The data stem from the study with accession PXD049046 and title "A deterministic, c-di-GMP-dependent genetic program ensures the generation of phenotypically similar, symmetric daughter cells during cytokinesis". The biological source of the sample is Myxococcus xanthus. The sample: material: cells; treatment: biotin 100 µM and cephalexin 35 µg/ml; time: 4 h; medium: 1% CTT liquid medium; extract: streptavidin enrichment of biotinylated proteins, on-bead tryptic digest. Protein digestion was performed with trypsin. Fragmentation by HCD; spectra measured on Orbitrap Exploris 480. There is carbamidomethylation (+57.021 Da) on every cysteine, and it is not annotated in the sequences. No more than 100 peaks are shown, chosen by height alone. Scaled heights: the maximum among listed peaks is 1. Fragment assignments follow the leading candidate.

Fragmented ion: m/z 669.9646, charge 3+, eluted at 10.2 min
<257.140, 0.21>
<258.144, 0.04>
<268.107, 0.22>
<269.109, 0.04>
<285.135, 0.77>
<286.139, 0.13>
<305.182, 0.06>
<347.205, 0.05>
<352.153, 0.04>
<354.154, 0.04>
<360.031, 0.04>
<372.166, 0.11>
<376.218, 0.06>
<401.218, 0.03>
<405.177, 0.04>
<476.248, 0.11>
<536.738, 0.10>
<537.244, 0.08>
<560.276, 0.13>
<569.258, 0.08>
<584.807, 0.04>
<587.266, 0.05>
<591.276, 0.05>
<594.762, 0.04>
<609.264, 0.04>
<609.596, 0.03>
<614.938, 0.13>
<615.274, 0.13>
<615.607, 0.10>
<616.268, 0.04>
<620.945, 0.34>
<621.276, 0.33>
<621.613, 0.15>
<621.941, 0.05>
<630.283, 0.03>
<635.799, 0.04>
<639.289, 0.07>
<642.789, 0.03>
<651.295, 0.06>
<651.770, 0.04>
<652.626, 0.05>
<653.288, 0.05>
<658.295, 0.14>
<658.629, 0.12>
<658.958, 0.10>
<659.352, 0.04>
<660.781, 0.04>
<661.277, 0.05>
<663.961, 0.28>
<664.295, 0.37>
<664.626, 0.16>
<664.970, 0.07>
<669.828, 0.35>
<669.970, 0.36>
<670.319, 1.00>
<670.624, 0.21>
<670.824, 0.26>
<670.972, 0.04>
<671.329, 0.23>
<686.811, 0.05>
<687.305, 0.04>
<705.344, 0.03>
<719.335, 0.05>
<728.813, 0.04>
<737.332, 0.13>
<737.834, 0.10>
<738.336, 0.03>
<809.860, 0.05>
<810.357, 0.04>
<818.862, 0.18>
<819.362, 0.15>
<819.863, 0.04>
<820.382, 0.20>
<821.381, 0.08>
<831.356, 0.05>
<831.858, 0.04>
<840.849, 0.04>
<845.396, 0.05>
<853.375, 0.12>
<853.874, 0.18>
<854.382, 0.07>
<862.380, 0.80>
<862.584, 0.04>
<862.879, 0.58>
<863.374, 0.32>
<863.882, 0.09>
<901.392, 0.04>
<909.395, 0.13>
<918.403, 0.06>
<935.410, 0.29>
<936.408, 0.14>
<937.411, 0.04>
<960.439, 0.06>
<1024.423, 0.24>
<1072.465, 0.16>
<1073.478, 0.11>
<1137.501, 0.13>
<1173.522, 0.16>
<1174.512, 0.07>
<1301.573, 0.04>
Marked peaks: 347.21 = y3, 476.25 = y4, 591.28 = y5, 719.34 = y6, 820.38 = y7, 935.41 = y8, 1072.47 = y9, 536.74 = y9++, 1173.52 = y10, 587.27 = y10++, 1301.57 = y11, 651.30 = y11++, 686.81 = y12++, 737.33 = y13++, 818.86 = y14++, 862.38 = y15++, 620.95 = y16+++, 285.14 = b2, 372.17 = b3, 594.76 = b10++, 831.36 = b14++, 642.79 = y11-NH3++, 728.81 = y13-NH3++, 809.86 = y14-H2O++, 853.38 = y15-H2O++, 853.87 = y15-NH3++, 354.15 = b3-H2O, 918.40 = b8-H2O, 257.14 = a2, 663.96 = precursor-H2O+++, 669.97 = precursor+++, 352.15 = internal SYT, 258.14 = a2 iso1, 286.14 = b2 iso1, 537.24 = y9++ iso1, 621.28 = y16+++ iso1, 621.61 = y16+++ iso2, 664.30 = precursor-H2O+++ iso1, 664.63 = precursor-H2O+++ iso2, 737.83 = y13++ iso1, 738.34 = y13++ iso2, 810.36 = y14-H2O++ iso1, 819.36 = y14++ iso1, 819.86 = y14++ iso2, 821.38 = y7 iso1, 831.86 = b14++ iso1, 854.38 = y15-NH3++ iso1, 862.88 = y15++ iso1, 863.37 = y15++ iso2, 863.88 = y15++ iso3, 936.41 = y8 iso1, 937.41 = y8 iso2
Top hit: FHSYTAQTHDTQDEATR
Confidence: secure
Modified residues: none; Molecular formula: C84H122N26O32; Calculated mass: 2006.8718 Da; Explained intensity: 61%; Backbone bonds with an ion: 14 of 16; Organism: Myxococcus xanthus; Measured neutral mass: 2006.872 Da